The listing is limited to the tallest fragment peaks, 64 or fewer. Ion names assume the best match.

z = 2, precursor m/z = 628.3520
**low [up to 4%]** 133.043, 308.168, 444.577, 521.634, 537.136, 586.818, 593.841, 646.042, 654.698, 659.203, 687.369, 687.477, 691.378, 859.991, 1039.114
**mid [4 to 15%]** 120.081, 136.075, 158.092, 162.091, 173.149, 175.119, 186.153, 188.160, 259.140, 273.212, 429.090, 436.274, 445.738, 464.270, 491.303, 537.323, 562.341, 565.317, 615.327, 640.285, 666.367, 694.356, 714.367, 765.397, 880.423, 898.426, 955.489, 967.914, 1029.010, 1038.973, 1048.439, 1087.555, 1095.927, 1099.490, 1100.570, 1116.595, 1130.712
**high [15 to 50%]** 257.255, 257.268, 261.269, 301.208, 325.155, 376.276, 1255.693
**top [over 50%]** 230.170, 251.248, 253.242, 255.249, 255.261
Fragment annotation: 376.276 -> y1 +K(tmt); 491.303 -> y2 +N(deam); 562.341 -> y3 +A; 691.378 -> y4 +E; 955.489 -> y6 +YT; 301.208 -> b1 +(tmt)-A; 464.270 -> b2 +Y; 565.317 -> b3 +T; 694.356 -> b4 +E; 765.397 -> b5 +A; 880.423 -> b6 +N(deam); 273.212 -> a1; 436.274 -> a2; 537.323 -> a3; 666.367 -> a4; 1255.693 -> prec; 136.075 -> imm(Y); 230.170 -> whole tag
Potential peptides:
1) (tmt)-AYTEAN(deam)K(tmt) (99%)
PTMs: a TMT 6/10/11-plex tag on the N-terminus, deamidation on N6 and a TMT 6/10/11-plex tag on K7 | Monoisotopic mass: 1254.6862 Da | Intensity explained: 28% | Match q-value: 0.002 | Neutral mass: 1254.689 Da | Order taken from the database: none

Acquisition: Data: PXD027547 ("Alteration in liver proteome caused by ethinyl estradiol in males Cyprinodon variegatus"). The analysed material came from Cyprinodon variegatus. Experimental condition: run type: fraction series; material: liver; sex: male; TMT mix: 5 ethinyl estradiol 100 ng/L pools and 5 solvent control (DMSO) pools; time: 7 days exposure. Protease used: trypsin. Spectra were acquired on LTQ Orbitrap Elite.